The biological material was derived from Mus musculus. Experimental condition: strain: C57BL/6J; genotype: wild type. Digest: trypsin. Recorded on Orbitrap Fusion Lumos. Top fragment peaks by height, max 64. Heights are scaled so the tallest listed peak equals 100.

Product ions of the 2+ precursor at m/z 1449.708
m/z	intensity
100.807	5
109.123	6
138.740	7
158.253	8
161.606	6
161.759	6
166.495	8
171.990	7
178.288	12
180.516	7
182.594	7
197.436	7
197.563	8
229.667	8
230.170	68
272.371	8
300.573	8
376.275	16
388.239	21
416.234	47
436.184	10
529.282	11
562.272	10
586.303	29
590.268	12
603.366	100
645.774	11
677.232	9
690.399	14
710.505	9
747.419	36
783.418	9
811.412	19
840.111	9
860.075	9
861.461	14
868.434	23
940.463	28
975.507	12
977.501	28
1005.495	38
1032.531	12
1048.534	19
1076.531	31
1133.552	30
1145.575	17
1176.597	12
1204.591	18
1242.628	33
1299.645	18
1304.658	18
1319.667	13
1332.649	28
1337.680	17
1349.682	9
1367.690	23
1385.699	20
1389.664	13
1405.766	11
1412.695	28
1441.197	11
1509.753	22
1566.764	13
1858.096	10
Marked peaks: 376.275 y1; 603.366 y4; 690.399 y5; 747.419 y6; 861.461 y7; 975.507 y8; 1032.531 y9; 1145.575 y10; 1242.628 y11; 1299.645 y12; 1412.695 y13; 1509.753 y14; 1566.764 y15; 416.234 b2; 529.282 b3; 586.303 b4; 811.412 b6; 868.434 b7; 1005.495 b8; 1076.531 b9; 1133.552 b10; 1204.591 b11; 1332.649 b12; 1389.664 b13; 388.239 a2; 783.418 a6; 977.501 a8; 1048.534 a9; 1176.597 a11; 1304.658 a12; 1441.197 precursor-NH3++; 590.268 int(P(+15.99)GPQGH); 230.170 tag ion
Match: (+229.16)-GEP(+15.99)GPQGHAGAQGPP(+15.99)GPP(+15.99)GNNGSP(+15.99)GGK(+229.16) (likely, 75%)
Observed mass: 2897.401 Da